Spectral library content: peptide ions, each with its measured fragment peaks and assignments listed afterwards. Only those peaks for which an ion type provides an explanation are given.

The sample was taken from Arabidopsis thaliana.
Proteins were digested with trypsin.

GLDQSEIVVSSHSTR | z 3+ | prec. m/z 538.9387
	143.1175 , 66 a2
	171.1116 , 17 b2
	175.1182 , 8 y1
	185.1633 , 3 internal-IV-CO
	187.1063 , 86 internal-VS
	189.0851 , 3 internal-ST
	199.0699 , 3 internal-SE-H2O
	213.1577 , 3 internal-IV
	217.0800 , 17 internal-SE
	244.0909 , 23 internal-DQ
	250.6303 , 3 y4(2+)
	286.1372 , 3 b3
	313.1133 , 8 internal-DQS-H2O
	330.1629 , 16 internal-SEI
	331.1222 , 4 internal-DQS
	337.6647 , 4 y6(2+)
	345.1359 , 3 internal-QSE
	363.1965 , 10 y3
	387.1964 , 8 y7(2+)
	429.2314 , 4 internal-SEIV
	436.7288 , 7 y8(2+)
	460.1658 , 5 internal-DQSE
	500.2533 , 14 y4
	587.2855 , 22 y5
	601.3123 , 15 y11(2+)
	674.3174 , 89 y6
	773.3868 , 100 y7
	872.4548 , 77 y8
	985.5383 , 33 y9
	1114.5781 , 14 y10
	1201.6117 , 23 y11
Confidence: 0.99

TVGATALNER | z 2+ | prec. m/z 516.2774
	173.1288 , 58 a2
	175.1188 , 7 y1
	201.1233 , 16 b2
	258.1449 , 8 b3
	418.2056 , 3 y3
	531.2884 , 5 y4
	602.3251 , 8 y5
	703.3731 , 17 y6
	774.4149 , 4 y7
	813.4177 , 5 y8-H2O
	831.4312 , 100 y8
Confidence: 0.99

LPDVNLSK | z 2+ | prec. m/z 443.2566
	147.1130 , 9 y1
	234.1454 , 8 y2
	312.1545 , 8 internal-PDV
	329.1468 , 4 internal-DVN
	377.7077 , 5 y7-H2O(2+)
	386.7139 , 100 y7(2+)
	426.2006 , 4 internal-PDVN
	461.2715 , 8 y4
	511.2856 , 5 a5
	539.2820 , 12 b5
	560.3381 , 13 y5
	675.3693 , 33 y6
	755.3952 , 7 y7-NH3
	772.4180 , 46 y7
Confidence: 0.99

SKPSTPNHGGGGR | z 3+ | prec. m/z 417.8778
	157.0980 , 9 b3(2+)
	167.0819 , 14 internal-PS-H2O
	185.0931 , 6 internal-PS
	216.1357 , 9 b2
	319.1389 , 8 y7-NH3(2+)
	403.2046 , 60 y5
	426.7100 , 9 y9(2+)
	518.7505 , 55 y11(2+)
	540.2729 , 32 y6
	654.3132 , 14 y7
	734.3328 , 16 y8-NH3
	751.3620 , 100 y8
	939.4357 , 12 y10
Confidence: 0.99